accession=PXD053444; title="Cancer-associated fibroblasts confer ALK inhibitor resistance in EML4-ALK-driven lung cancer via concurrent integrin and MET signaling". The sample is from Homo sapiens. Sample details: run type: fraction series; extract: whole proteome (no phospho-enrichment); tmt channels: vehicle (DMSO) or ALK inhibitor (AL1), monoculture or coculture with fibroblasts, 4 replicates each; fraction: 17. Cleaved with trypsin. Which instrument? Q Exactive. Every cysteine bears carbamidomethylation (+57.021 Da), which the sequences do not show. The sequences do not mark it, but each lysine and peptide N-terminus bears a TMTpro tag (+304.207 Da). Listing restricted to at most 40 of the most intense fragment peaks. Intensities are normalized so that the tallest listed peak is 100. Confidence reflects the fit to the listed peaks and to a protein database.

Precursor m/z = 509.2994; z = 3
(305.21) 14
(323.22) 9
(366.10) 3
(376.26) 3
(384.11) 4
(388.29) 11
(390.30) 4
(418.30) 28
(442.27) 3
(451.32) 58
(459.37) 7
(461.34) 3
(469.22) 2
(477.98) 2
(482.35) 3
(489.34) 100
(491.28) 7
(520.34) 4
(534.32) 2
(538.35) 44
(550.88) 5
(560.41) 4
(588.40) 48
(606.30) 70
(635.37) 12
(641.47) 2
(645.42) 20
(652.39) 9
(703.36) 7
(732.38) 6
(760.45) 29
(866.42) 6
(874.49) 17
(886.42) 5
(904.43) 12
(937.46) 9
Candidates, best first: {"LAVGDNNSK": "99%"}
Precursor mass error: +0.4 ppm
Intensity explained: 69%
Backbone bonds with an ion: 8 of 8
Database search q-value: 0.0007
Organism: Homo sapiens
Measured neutral mass: 1524.876 Da
Peaks accounted for: 489.34 -> b2; 451.32 -> y1; 588.40 -> b3; 538.35 -> y2; 760.45 -> b5; 418.30 -> b1; 645.42 -> b4; 874.49 -> b6; 305.21 -> tag ion; 635.37 -> y3-17; 652.39 -> y3; 390.30 -> a1; 520.34 -> y2-18; 560.41 -> a3; 461.34 -> a2